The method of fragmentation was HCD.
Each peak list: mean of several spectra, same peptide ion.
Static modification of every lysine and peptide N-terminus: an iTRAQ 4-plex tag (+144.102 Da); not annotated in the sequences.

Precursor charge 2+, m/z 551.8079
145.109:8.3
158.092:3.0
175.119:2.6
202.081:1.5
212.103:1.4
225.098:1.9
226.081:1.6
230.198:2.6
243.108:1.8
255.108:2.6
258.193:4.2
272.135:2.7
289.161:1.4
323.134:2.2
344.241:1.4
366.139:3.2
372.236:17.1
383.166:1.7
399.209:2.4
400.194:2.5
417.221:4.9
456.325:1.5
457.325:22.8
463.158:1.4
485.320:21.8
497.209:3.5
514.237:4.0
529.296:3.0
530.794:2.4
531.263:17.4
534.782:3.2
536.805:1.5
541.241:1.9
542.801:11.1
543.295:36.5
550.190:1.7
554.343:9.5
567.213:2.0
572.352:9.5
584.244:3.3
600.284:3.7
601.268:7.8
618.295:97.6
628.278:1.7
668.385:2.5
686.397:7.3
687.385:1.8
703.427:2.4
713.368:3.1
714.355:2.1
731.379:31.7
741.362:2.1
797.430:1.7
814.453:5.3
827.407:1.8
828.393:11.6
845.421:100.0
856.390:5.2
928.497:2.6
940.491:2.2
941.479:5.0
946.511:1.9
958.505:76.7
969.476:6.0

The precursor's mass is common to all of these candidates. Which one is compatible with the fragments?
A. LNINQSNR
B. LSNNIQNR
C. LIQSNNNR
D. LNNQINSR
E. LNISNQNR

E

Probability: 99%
Peaks accounted for:
145.109,whole tag
158.092,y1-17
175.119,y1
202.081,internal-SN
230.198,a1
243.108,internal-NQ
258.193,b1
272.135,y2-17
289.161,y2
344.241,a2
372.236,b2
399.209,y3-18
400.194,y3-17
417.221,y3
457.325,a3
485.320,b3
514.237,y4-17
531.263,y4
542.801,precursor-18^2
543.295,precursor-17^2
554.343,b4-18
572.352,b4
600.284,y5-18
601.268,y5-17
618.295,y5
668.385,b5-18
686.397,b5
713.368,y6-18
714.355,y6-17
731.379,y6
797.430,b6-17
814.453,b6
827.407,y7-18
828.393,y7-17
845.421,y7
928.497,b7